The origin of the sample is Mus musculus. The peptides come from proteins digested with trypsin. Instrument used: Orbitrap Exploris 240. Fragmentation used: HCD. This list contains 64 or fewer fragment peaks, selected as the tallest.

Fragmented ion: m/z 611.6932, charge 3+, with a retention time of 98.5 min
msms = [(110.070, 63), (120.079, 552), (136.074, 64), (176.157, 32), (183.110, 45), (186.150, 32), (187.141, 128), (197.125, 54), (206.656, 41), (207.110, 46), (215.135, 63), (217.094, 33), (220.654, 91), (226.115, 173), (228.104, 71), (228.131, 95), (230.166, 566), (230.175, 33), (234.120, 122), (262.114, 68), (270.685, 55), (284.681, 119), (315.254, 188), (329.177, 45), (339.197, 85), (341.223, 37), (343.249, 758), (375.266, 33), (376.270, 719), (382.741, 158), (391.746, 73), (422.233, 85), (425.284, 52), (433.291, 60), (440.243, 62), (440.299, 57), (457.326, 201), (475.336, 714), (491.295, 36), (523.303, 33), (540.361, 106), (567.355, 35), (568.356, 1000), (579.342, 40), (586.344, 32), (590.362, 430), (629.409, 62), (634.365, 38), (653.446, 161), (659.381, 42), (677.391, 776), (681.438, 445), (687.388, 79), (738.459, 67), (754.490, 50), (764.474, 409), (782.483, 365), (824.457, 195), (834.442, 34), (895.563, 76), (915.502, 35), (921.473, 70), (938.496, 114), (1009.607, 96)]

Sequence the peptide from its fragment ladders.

From precursor m/z 611.6932 and charge 3+, the neutral mass comes to 1832.058 Da.

From a start of water plus a proton (19.018), the y ions read from the C-terminal end:
y1 376.270: +357.252 = K(+229.16)
y2 475.336: +99.066 = V
y3 590.362: +115.026 = D
y4 677.391: +87.029 = S
y5 824.457: +147.066 = F
y6 938.496: +114.039 = N
From the last y ion to the whole peptide (MH+): 894.57 = residues left unassigned

b fragments, read from the N-terminus, starting with one proton (1.007):
b1 343.249: +342.242 = L/I with the terminal +229.16
b2 440.299: +97.050 = P
b3 568.356: +128.057 = Q
b4 681.438: +113.082 = L/I
b5 782.483: +101.045 = T
b6 895.563: +113.080 = L/I
b7 1009.607: +114.044 = N

The peptide that matches is (+229.16)-IPQLTLNFSDVK(+229.16), with a calculated mass of 1832.081 Da. Caveat: nothing in these steps tells L from I.

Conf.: 0.99
Fragment assignments: 376.270 y1+, 475.336 y2+, 590.362 y3+, 677.391 y4+, 339.197 y4++, 824.457 y5+, 938.496 y6+, 343.249 b1+, 440.299 b2+, 568.356 b3+, 681.438 b4+, 782.483 b5+, 895.563 b6+, 1009.607 b7+, 457.326 y2-H2O+, 659.381 y4-H2O+, 921.473 y6-NH3+, 764.474 b5-H2O+, 315.254 a1+, 540.361 a3+, 653.446 a4+, 754.490 a5+, 187.141 int. LT-CO, 197.125 int. LT-H2O, 215.135 int. LT, 226.115 int. PQ, 228.131 int. LN, 234.120 int. NF-CO, 262.114 int. NF, 329.177 int. TLN, 440.243 int. PQLT, 120.079 imm(F), 230.166 intact tag